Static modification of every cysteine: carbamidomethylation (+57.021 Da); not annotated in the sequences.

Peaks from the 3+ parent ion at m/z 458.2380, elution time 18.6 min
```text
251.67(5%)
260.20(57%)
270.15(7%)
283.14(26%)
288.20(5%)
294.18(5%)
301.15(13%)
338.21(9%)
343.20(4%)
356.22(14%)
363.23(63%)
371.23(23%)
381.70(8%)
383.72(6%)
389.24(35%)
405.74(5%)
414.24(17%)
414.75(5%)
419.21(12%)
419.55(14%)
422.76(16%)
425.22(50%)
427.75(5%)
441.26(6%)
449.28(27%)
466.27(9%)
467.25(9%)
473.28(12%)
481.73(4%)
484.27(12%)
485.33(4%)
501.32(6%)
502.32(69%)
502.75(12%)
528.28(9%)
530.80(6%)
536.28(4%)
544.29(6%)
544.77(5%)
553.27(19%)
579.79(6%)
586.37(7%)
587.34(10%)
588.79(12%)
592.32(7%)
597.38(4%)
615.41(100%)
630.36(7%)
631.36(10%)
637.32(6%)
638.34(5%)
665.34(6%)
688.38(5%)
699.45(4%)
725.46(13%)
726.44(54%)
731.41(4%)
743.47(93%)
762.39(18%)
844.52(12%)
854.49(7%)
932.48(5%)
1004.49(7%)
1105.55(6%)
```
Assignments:
294.18: y2 +FK
441.26: y3 +F
528.28: y4 +S
665.34: y5 +H
762.39: y6 +P
381.70: y6^2
1004.49: y9 +GAN
502.75: y9^2
1105.55: y10 +T
553.27: y10^2
588.79: y11^2 +A
637.32: y12^2 +P
425.22: y12^3
544.77: y10-NH3^2
579.79: y11-H2O^2
Matches:
* VPATGANPHSFFK	0.90
Elemental formula: C64H93N17O17 | Calculated mass: 1371.6935 Da | Mass error: -1.0 ppm | Intensity explained: 17% | Bond coverage: 9 of 12 | Species: Myxococcus xanthus
Probably mixed in: ATQIIELK/2 at m/z 458.28, with y2 260.20, b3 301.15, y3 389.24, y4 502.32, y5 615.41, y6 743.47, y7 844.52

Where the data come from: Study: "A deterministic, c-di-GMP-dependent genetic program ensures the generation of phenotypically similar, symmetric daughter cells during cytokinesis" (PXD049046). In terms of species, the sample is from Myxococcus xanthus. Experimental condition: material: cells; treatment: biotin 100 µM and cephalexin 35 µg/ml; time: 4 h; medium: 1% CTT liquid medium; extract: streptavidin enrichment of biotinylated proteins, on-bead tryptic digest. Proteins were cut into peptides with trypsin. Fragmentation was carried out by HCD, with Orbitrap Exploris 480 as the instrument.